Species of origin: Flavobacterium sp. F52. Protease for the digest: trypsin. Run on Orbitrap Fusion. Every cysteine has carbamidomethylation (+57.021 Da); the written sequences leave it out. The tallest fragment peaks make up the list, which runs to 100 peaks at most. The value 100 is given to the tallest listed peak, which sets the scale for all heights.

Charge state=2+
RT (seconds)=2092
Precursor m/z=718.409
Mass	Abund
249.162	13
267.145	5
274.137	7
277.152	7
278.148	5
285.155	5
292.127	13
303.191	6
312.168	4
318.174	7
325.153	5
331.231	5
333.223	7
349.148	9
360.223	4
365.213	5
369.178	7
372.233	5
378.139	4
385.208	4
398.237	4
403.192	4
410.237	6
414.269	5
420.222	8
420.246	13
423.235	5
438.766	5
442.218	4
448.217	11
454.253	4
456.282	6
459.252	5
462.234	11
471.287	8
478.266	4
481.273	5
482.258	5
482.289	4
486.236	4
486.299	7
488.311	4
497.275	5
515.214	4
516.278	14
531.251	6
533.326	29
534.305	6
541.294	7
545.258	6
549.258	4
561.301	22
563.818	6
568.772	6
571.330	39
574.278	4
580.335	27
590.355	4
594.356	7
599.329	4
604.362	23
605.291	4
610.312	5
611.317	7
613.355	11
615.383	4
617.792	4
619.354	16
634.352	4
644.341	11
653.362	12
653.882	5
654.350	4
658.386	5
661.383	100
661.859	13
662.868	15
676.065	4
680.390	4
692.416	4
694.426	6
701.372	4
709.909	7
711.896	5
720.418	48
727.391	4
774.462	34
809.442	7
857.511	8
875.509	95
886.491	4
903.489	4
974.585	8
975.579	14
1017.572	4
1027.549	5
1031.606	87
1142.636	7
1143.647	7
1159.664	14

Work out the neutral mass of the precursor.
Neutral mass: 1434.803 Da; formula: (m/z − 1.00728) × 2.

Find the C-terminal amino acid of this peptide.
Lysine, i.e. K.

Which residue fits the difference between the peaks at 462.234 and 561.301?
The difference is 99.067, which corresponds to valine (V), residue mass 99.068.

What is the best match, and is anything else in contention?
IYQGVTLGALSVSK (prob. 0.99)

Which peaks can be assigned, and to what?
249.162 = a2, 274.137 = internal SVS, 277.152 = b2, 285.155 = internal QGV, 292.127 = internal YQ, 349.148 = internal YQG, 420.246 = y4, 448.217 = internal YQGV, 462.234 = b4, 533.326 = y5, 561.301 = b5, 571.330 = y12-H2O++, 580.335 = y12++, 604.362 = y6, 644.341 = b6-H2O, 653.362 = y13-NH3++, 661.383 = y7, 661.859 = y13++, 774.462 = y8, 857.511 = y9-H2O, 875.509 = y9, 903.489 = b9, 974.585 = y10, 1031.606 = y11, 1142.636 = y12-NH3, 1143.647 = y12-NH3 isotope, 1159.664 = y12

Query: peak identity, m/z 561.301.
It is b5 at m/z 561.301: the first 5 residues (IYQGV), charge 1+.

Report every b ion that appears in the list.
b2, b4, b5 and b9.